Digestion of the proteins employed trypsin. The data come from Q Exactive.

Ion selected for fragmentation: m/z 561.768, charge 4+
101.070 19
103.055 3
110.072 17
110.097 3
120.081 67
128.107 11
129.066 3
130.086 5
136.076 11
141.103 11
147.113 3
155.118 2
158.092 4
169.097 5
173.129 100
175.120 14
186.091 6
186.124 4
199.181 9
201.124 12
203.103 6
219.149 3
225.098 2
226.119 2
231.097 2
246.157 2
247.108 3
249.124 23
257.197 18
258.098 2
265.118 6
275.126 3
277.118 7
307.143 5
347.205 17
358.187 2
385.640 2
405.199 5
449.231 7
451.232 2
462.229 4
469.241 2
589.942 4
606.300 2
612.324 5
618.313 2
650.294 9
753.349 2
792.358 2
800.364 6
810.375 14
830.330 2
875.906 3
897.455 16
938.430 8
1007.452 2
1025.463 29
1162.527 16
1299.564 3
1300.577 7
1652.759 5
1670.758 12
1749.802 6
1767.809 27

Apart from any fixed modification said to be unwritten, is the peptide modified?
Negative.

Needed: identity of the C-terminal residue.
Arginine (R)

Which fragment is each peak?
m/z 175.120: y1
m/z 246.157: y2
m/z 347.205: y3
m/z 462.229: y4
m/z 753.349: y7
m/z 810.375: y8
m/z 938.430: y9
m/z 1025.463: y10
m/z 1162.527: y11
m/z 1299.564: y12
m/z 650.294: y12^2
m/z 800.364: y15^2
m/z 1670.758: y16
m/z 1767.809: y17
m/z 589.942: y17^3
m/z 201.124: b2
m/z 158.092: y1-NH3
m/z 792.358: y8-H2O
m/z 1007.452: y10-H2O
m/z 1652.759: y16-H2O
m/z 1749.802: y17-H2O
m/z 875.906: y17-NH3^2
m/z 173.129: a2
m/z 129.066: int. AG
m/z 141.103: int. PA-CO
m/z 169.097: int. PA
m/z 186.124: int. GK
m/z 225.098: int. HS
m/z 226.119: int. PAG
m/z 249.124: int. FE-CO
m/z 275.126: int. HH
m/z 277.118: int. FE
m/z 469.241: int. PAGKD
m/z 606.300: int. PAGKDH
m/z 101.070: imm(Q)
m/z 110.072: imm(H)
m/z 120.081: imm(F)

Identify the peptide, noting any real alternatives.
TVFEPAGKDHHSQGGSFDTAR, probability 0.99

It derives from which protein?
Lysine--tRNA ligase (lysS, A0AA87TFK7, Treponema medium), residues 245 to 265 (shared; other genes: 1).

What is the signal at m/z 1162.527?
m/z 1162.527 is assigned as y11, that is, the last 11 residues (HSQGGSFDTAR), charge 1+.

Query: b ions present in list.
b2.

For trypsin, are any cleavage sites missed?
After K8; 1 in total.